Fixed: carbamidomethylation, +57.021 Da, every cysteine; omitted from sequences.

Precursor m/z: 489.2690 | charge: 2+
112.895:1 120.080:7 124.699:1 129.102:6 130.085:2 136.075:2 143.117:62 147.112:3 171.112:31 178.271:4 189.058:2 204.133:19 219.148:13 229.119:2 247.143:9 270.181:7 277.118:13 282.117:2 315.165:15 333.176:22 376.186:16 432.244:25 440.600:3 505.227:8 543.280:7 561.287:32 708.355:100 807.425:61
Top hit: GIVFEVEGK - very strong
Modified residues: none
Explained intensity: 97%
Bonds covered: 7 of 8
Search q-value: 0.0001
Protein's organism: Staphylococcus aureus
Measured neutral mass: 976.523 Da
Peptide ends: one end was not made by the enzyme
Stretches of unproven order: G1-I2
Fragment assignments: y6 (708.355); a2 (143.117); y7 (807.425); y5 (561.287); b2 (171.112); y4 (432.244); y3 (333.176); y2 (204.133); internal VFE (376.186); y3-H2O (315.165); internal FE (277.118); internal VF-CO (219.148); internal VF (247.143); internal FEVE (505.227); y5-H2O (543.280); b3 (270.181); immonium F (120.080); y1-H2O (129.102); y1 (147.112); internal EV (229.119); y1-NH3 (130.085)

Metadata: Source species: Staphylococcus aureus. Protease: trypsin. The mass spectrometer used for acquisition was Orbitrap Fusion Lumos.